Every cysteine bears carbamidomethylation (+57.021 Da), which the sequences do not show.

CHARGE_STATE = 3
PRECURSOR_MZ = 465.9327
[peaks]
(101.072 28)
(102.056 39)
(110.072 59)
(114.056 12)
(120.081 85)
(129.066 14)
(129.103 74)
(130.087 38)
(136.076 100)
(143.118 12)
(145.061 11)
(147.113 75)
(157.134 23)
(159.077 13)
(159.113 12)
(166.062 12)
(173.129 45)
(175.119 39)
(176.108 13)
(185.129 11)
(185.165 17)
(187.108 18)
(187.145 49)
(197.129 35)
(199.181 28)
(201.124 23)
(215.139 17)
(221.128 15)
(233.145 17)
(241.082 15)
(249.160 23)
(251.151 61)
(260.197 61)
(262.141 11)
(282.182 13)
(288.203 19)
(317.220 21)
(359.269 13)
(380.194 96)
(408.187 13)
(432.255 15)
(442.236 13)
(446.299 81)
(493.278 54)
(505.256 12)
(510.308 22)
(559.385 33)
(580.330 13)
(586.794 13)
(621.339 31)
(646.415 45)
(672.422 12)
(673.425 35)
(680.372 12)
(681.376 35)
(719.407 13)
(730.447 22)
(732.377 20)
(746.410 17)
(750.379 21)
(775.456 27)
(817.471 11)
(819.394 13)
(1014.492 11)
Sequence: IHELQESLSVLK
Estimated probability: 99%
Mods: none
Molecular formula: C62H106N16O20
Theoretical neutral mass: 1394.7769 Da
Error: -0.5 ppm
Share of listed intensity explained: 51%
Cleavages seen: 10 of 11
Organism: Trypanosoma brucei
Measured neutral mass: 1394.776 Da
Residues whose order the peaks leave open: I1-H2
Fragment matches:
101.072 imm(Q)
102.056 imm(E)
110.072 imm(H)
129.103 y1-H2O
130.087 y1-NH3
147.113 y1
159.113 internal SV-CO
173.129 internal SL-CO
187.108 internal SV
201.124 internal SL
215.139 y4-NH3++
251.151 b2
260.197 y2
359.269 y3
380.194 b3
446.299 y4
493.278 b4
559.385 y5
621.339 b5
646.415 y6
750.379 b6
775.456 y7

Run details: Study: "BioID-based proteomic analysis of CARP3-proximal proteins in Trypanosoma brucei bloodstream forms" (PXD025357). The sample analysed here came from Trypanosoma brucei. The digesting enzyme was trypsin. These spectra were measured on Q Exactive. Note that fragments of known charge are reported as if singly charged.